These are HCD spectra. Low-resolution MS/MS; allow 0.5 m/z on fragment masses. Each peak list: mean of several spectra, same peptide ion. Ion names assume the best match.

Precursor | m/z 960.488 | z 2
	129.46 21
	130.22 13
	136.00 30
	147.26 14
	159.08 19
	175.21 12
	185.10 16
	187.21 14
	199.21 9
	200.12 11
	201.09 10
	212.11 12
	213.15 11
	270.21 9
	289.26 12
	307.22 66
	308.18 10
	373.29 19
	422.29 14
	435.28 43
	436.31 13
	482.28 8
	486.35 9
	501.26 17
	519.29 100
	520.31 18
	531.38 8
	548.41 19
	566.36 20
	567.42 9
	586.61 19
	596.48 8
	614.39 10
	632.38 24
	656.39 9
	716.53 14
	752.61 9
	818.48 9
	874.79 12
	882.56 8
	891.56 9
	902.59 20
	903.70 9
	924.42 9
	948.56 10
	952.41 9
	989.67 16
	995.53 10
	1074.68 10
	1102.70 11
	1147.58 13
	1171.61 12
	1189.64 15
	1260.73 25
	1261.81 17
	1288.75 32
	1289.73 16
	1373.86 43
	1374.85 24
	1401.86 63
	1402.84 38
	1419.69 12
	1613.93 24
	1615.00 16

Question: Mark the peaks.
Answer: 147.26 y1, 307.22 y2, 422.29 y3, 519.29 y4, 632.38 y5, 818.48 y7, 882.56 y15^2+, 435.28 b3, 548.41 b4, 716.53 b6, 902.59 b7, 989.67 b8, 1102.70 b9, 1189.64 b10, 1288.75 b11, 1401.86 b12, 1613.93 b14, 289.26 y2-H2O, 501.26 y4-H2O, 614.39 y5-H2O, 531.38 b4-NH3, 1171.61 b10-H2O, 1074.68 a9, 1260.73 a11, 1373.86 a12, 159.08 immonium W, 436.31 b3 isotope, 520.31 y4 isotope, 903.70 b7 isotope, 1289.73 b11 isotope, 1402.84 b12 isotope, 1615.00 b14 isotope

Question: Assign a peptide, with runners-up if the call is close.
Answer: RYDLPAWSISVLPDC[+57.0215]K
Confidence: 99%

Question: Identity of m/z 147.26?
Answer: m/z 147.26 is labelled y1, which refers to the last residue (K), charge 1+.

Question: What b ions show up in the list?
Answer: b3, b4, b6, b7, b8, b9, b10, b11, b12 and b14.